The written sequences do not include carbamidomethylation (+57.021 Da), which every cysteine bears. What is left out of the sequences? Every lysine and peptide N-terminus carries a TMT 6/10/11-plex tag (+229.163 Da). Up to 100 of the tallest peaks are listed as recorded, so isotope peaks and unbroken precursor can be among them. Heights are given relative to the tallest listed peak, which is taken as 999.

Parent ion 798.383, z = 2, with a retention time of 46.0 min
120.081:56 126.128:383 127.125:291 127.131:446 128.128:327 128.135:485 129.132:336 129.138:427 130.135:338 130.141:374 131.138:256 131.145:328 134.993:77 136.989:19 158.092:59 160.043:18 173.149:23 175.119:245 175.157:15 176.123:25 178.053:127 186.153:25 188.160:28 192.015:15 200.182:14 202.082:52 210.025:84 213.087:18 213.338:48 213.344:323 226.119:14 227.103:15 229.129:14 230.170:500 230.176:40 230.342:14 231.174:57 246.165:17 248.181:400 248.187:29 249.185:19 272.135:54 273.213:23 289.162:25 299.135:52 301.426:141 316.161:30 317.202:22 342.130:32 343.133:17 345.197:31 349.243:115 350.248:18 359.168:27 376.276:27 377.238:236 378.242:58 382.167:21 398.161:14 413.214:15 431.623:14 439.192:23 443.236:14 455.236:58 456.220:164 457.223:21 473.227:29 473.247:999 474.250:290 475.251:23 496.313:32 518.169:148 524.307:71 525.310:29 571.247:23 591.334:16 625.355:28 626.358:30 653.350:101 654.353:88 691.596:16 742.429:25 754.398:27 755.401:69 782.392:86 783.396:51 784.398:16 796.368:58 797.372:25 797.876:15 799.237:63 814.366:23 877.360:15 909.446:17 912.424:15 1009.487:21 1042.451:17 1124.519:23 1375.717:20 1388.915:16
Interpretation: FFEEPEDPSNR [almost certain]
Mods: only the fixed ones | Calculated monoisotopic mass: 1594.7466 Da | Explained intensity: 76% | Backbone bonds with an ion: 7 of 10 | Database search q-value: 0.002 | Order not fixed by the main ion series: P5-D7, P8-S9
Assigned peaks:
m/z 120.081: F immonium
m/z 126.128: tag reporter
m/z 127.125: tag reporter
m/z 127.131: tag reporter
m/z 128.128: tag reporter
m/z 128.135: tag reporter
m/z 129.132: tag reporter
m/z 129.138: tag reporter
m/z 130.135: tag reporter
m/z 130.141: tag reporter
m/z 131.138: tag reporter
m/z 131.145: tag reporter
m/z 158.092: y1-17
m/z 175.119: y1
m/z 176.123: y1 13C
m/z 202.082: int(SN)
m/z 213.087: int(DP)
m/z 227.103: int(EP)
m/z 230.170: whole tag
m/z 231.174: whole tag 13C
m/z 272.135: y2-17
m/z 289.162: y2
m/z 299.135: int(PSN)
m/z 342.130: int(PED)
m/z 343.133: int(PED) 13C
m/z 349.243: a1
m/z 350.248: a1 13C
m/z 377.238: b1
m/z 378.242: b1 13C
m/z 455.236: y4-18
m/z 456.220: y4-17
m/z 457.223: y4-17 13C
m/z 473.247: y4
m/z 474.250: y4 13C
m/z 475.251: y4 13C2
m/z 496.313: a2
m/z 524.307: b2
m/z 525.310: b2 13C
m/z 571.247: y5-17
m/z 625.355: a3
m/z 653.350: b3
m/z 654.353: b3 13C
m/z 754.398: a4
m/z 782.392: b4
m/z 783.396: b4 13C
m/z 784.398: b4 13C2
m/z 814.366: y7

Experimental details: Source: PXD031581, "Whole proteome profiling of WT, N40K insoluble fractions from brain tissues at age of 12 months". Species: Mus musculus. Conditions of this sample: run type: fraction series; material: hippocampus; time: 12 months of age; extract: RIPA-insoluble fraction (8 M urea, 2% SDS); tmt mix: wild type and N40K transgenic; fraction: 35. Cleaved with trypsin. MS/MS on Q Exactive HF, fragmentation by HCD.